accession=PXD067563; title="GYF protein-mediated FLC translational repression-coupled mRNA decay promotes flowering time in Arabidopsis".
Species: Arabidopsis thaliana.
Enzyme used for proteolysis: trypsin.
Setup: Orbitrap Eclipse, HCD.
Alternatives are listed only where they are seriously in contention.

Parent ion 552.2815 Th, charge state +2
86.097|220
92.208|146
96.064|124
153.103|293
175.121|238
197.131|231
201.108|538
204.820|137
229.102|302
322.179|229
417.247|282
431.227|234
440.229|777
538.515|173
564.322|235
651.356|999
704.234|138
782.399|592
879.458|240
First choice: [-17.0265]-QIPMSFLER
Assignment confidence: very high, 99%
Molecular formula: C50H78N12O14S
Monoisotopic mass: 1102.5481 Da
Error: +0.3 ppm
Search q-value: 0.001
Residues the ladder does not order: Q1-I2, L7-E8
Explained peaks: 86.097 is Imm-L/I, 175.121 is y1, 197.131 is a2, 201.108 is internal-PM-CO, 229.102 is internal-PM, 322.179 is b3, 417.247 is y3, 431.227 is y7-H2O^2+, 440.229 is y7^2+, 564.322 is y4, 651.356 is y5, 782.399 is y6, 879.458 is y7